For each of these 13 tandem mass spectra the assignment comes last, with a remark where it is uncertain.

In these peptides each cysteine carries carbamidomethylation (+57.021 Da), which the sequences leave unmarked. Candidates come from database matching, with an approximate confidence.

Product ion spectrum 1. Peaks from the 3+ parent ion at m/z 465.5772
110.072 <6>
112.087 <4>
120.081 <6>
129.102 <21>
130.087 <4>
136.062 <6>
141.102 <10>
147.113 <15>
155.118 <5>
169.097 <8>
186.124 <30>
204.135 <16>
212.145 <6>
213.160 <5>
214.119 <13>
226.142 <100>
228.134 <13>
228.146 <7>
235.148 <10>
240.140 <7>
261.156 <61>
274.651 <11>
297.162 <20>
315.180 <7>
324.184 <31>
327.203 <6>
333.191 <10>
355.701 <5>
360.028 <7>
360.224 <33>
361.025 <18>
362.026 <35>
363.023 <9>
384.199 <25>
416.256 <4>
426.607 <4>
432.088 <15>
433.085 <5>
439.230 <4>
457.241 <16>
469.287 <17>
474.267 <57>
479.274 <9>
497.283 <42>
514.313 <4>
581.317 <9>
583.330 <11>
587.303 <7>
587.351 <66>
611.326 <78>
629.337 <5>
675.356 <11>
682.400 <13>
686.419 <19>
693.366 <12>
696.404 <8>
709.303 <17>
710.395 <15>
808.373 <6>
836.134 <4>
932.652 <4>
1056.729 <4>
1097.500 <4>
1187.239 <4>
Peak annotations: 587.351 [y5], 228.134 [b2 +IN], 808.373 [b7], 297.162 [b3-H3PO4], 384.199 [b4-H3PO4], 497.283 [b5-H3PO4], 710.395 [b7-H3PO4], 469.287 [b9-H3PO4++], 112.087 [imm(R-NH3)]
Proposed sequence: INS(+79.97)SLVNKVGQR 45%; alternatively INSS(+79.97)LVNKVGQR 45%
The doubt is over which residue is modified.

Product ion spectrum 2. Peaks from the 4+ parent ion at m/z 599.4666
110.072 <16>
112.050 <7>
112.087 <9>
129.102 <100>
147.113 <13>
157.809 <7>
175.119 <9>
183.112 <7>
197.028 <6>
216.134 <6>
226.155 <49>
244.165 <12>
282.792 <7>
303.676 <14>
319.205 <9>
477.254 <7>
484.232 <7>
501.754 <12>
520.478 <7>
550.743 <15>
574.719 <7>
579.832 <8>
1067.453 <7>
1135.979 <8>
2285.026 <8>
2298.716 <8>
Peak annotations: none made
Proposed sequence: no confident match

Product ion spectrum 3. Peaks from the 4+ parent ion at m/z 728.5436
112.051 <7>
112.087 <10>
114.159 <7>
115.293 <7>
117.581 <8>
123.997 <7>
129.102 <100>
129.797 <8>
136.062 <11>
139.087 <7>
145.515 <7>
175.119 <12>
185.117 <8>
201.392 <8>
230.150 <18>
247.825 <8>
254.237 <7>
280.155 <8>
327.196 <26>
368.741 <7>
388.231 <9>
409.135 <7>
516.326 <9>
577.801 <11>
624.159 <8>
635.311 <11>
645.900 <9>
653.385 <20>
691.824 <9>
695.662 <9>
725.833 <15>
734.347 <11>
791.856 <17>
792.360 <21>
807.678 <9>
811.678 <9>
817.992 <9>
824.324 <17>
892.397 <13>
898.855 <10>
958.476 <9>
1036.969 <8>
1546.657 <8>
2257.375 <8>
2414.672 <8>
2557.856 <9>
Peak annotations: none made
Proposed sequence: no reliable match

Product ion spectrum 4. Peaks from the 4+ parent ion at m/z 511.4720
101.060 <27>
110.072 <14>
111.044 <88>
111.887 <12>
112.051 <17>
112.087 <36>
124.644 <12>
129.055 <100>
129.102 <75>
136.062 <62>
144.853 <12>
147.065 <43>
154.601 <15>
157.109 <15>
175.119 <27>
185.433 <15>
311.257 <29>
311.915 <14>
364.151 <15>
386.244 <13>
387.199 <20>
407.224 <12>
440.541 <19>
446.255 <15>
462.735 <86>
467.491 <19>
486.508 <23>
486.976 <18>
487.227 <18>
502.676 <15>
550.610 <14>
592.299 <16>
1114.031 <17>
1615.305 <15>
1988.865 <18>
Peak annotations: none made
Proposed sequence: unassigned

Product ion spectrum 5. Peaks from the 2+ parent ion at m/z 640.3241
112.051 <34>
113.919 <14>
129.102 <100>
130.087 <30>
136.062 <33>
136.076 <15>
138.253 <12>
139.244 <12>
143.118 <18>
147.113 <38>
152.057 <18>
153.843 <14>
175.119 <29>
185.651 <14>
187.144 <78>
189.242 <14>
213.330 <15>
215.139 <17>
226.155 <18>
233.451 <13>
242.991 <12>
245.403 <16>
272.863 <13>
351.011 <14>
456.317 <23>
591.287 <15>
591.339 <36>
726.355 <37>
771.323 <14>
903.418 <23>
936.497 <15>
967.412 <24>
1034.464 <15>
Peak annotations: none made
Proposed sequence: not identified

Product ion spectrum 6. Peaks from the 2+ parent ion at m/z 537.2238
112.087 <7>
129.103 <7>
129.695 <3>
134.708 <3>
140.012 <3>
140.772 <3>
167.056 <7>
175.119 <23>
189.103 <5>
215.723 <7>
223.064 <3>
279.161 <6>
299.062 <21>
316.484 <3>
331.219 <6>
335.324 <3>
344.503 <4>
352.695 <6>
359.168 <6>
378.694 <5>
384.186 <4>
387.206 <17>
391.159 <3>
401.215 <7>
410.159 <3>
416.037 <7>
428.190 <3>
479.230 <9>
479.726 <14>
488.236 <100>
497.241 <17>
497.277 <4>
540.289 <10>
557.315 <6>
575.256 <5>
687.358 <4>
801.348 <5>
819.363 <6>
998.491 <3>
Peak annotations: 175.119 [y1 +R], 331.219 [y2 +R], 557.315 [y4 +PE], 279.161 [y4++], 352.695 [y5++ +F], 540.289 [y4-NH3], 687.358 [y5-NH3], 387.206 [y6-H3PO4++], 801.348 [b7-H3PO4], 488.236 [precursor-H3PO4++], 112.087 [imm(R-NH3)]
Proposed sequence: SDS(+79.97)FPERR 80%; alternatively S(+79.97)DSFPERR 20%
The doubt is over which residue is modified.

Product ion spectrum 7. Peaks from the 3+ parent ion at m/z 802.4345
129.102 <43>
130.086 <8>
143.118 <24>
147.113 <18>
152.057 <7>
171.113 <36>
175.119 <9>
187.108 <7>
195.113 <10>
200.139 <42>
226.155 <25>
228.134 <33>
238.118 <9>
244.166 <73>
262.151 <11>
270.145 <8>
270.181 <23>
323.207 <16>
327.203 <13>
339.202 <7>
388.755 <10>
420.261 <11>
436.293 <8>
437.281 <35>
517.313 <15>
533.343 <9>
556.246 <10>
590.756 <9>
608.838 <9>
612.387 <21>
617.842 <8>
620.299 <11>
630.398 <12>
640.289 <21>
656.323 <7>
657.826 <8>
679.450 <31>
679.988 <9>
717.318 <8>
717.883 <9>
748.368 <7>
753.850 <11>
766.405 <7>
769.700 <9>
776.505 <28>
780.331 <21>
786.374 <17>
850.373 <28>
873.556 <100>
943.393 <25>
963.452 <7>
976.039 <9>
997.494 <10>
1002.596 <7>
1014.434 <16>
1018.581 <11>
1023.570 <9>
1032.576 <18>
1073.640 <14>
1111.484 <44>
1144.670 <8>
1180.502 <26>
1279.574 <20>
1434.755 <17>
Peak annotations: 147.113 [y1 +K], 244.166 [y2 +P], 679.450 [y6], 776.505 [y7 +P], 388.755 [y7++], 873.556 [y8 +P], 437.281 [y8++], 1002.596 [y9 +E], 1073.640 [y10 +A], 1144.670 [y11 +A], 171.113 [b2 +AV], 270.181 [b3 +V], 129.102 [y1-H2O], 130.086 [y1-NH3], 226.155 [y2-H2O], 617.842 [b12-H3PO4++], 657.826 [b12-H2O++], 1434.755 [b14-H3PO4], 717.883 [b14-H3PO4++], 766.405 [b15-H3PO4++], 976.039 [b19-H3PO4++], 1032.576 [b20-H3PO4++], 143.118 [a2], 195.113 [internal-PP], 200.139 [internal-KA], 323.207 [internal-PPK], 420.261 [internal-PPPK], 436.293 [internal-PPKI], 517.313 [internal-PPPPK], 533.343 [internal-PPPKI], 630.398 [internal-PPPPKI]
Proposed sequence: AVVVS(+79.97)PKEENKAAEPPPPKIPK 99%

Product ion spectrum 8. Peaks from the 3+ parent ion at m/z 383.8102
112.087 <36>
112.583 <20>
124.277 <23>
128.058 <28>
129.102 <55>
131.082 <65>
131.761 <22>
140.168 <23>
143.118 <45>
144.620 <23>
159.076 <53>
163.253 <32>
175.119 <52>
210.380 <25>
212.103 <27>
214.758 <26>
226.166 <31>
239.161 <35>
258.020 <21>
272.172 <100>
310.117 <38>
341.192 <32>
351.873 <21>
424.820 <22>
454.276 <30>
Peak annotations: none made
Proposed sequence: none found

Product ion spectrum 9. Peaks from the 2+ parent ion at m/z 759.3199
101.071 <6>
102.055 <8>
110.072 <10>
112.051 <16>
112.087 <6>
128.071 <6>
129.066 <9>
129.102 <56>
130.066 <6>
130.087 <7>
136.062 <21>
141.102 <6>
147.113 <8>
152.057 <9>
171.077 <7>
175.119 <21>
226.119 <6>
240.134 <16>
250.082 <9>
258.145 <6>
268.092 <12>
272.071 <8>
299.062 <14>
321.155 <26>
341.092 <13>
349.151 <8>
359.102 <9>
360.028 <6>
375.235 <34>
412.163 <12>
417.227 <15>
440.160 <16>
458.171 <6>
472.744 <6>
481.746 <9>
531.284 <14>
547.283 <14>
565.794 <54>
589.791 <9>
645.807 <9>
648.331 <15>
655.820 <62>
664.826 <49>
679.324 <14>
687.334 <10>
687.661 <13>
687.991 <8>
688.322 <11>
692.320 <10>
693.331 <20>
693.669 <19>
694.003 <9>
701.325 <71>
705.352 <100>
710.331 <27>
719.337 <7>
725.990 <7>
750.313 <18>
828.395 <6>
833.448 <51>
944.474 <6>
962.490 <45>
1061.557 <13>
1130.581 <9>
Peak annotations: 175.119 [y1 +R], 375.235 [y3 +SL], 547.283 [y5 +GD], 648.331 [y6 +T], 705.352 [y7 +G], 833.448 [y8 +K], 417.227 [y8++], 962.490 [y9 +E], 481.746 [y9++], 1061.557 [y10 +V], 531.284 [y10++], 688.322 [y7-NH3], 944.474 [y9-H2O], 472.744 [y9-H2O++], 1130.581 [y11-H3PO4], 565.794 [y11-H3PO4++], 645.807 [y12-H3PO4++], 272.071 [b2-H2O], 359.102 [b3-H3PO4], 458.171 [b4-H3PO4], 102.055 [a1], 710.331 [precursor-H3PO4++], 750.313 [precursor-H2O++], 240.134 [internal-EK-H2O], 258.145 [internal-EK], 112.087 [imm(R-NH3)]
Proposed sequence: ECS(+79.97)VEKGTGDSLR 99%

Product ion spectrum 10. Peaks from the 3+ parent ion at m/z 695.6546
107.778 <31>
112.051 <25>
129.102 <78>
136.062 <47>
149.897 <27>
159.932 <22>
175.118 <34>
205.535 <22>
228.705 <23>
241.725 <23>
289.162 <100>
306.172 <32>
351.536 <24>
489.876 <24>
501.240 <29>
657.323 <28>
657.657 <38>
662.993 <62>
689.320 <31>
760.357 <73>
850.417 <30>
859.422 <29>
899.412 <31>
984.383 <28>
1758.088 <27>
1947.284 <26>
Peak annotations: none made
Proposed sequence: unknown

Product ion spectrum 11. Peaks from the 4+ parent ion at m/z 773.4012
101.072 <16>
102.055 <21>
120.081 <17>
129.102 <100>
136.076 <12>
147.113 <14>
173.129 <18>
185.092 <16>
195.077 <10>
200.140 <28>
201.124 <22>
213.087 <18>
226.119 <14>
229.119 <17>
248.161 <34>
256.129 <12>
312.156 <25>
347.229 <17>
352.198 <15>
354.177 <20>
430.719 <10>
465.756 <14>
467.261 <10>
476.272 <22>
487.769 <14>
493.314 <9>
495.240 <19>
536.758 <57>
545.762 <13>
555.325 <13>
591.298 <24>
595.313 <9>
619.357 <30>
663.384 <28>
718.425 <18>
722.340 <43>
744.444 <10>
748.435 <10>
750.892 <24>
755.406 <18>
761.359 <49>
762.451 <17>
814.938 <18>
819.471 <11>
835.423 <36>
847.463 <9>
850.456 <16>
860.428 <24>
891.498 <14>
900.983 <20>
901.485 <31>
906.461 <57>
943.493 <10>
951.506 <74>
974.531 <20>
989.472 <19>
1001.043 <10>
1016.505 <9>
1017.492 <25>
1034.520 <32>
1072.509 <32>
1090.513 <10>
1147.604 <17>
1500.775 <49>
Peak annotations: 147.113 [y1 +K], 248.161 [y2 +T], 347.229 [y3 +V], 476.272 [y4 +E], 591.298 [y5 +D], 722.340 [y6 +M], 835.423 [y7 +L], 906.461 [y8 +A], 1034.520 [y9 +Q], 1147.604 [y10 +I], 1500.775 [y13 +PQQ], 750.892 [y13++], 814.938 [y14++ +K], 850.456 [y15++ +A], 900.983 [y16++ +T], 951.506 [y17++ +T], 1001.043 [y18++ +V], 761.359 [b7], 860.428 [b8 +V], 430.719 [b8++], 989.472 [b9 +E], 495.240 [b9++], 1090.513 [b10 +T], 545.762 [b10++], 129.102 [y1-H2O], 1016.505 [y9-H2O], 1017.492 [y9-NH3], 663.384 [b7-H3PO4], 762.451 [b8-H3PO4], 891.498 [b9-H3PO4], 1072.509 [b10-H2O], 536.758 [b10-H2O++], 173.129 [internal-TV-CO], 200.140 [internal-AK], 201.124 [internal-TV], 226.119 [internal-PQ], 229.119 [internal-VE], 354.177 [internal-PQQ], 467.261 [internal-PQQI], 493.314 [internal-PKPAV], 595.313 [internal-PQQIQ], 101.072 [imm(Q)], 102.055 [imm(E)], 901.485 [y16++ iso1]
Proposed sequence: TS(+79.97)PKPAVVETVTTAKPQQIQALMDEVTK 85%; alternatively T(+79.97)SPKPAVVETVTTAKPQQIQALMDEVTK 10%
The doubt is over which residue is modified.

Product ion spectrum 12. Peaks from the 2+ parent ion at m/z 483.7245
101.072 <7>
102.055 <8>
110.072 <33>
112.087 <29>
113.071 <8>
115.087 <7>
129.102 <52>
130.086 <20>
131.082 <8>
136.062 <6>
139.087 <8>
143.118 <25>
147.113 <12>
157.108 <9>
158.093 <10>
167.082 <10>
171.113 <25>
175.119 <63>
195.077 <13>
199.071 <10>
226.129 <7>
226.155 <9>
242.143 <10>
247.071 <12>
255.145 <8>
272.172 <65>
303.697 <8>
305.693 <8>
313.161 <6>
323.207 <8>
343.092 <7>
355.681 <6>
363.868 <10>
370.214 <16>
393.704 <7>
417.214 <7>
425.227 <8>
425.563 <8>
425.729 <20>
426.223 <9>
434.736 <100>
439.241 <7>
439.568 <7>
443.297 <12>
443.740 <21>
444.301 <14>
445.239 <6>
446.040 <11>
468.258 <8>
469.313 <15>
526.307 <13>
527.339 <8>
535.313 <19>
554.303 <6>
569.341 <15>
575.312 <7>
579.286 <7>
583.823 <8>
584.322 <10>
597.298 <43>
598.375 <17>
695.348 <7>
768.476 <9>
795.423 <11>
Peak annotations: none made
Proposed sequence: unidentified

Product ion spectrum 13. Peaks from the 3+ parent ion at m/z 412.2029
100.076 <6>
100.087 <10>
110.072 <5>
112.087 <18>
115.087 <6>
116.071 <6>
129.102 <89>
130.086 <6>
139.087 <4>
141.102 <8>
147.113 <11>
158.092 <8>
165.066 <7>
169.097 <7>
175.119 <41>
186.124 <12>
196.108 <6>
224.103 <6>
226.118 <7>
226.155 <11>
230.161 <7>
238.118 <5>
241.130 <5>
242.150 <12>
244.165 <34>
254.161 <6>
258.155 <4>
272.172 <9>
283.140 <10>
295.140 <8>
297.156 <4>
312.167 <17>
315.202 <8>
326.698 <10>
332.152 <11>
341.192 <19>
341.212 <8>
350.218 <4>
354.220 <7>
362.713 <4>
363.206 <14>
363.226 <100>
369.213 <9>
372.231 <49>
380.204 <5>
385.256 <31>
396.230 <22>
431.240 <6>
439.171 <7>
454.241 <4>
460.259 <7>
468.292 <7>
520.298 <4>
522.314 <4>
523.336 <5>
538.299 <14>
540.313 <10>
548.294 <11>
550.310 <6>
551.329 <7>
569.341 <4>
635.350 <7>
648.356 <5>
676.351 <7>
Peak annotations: none made
Proposed sequence: unknown

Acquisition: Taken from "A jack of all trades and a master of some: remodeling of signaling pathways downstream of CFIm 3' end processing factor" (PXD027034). Biological source: Homo sapiens. MS instrument: Q Exactive HF.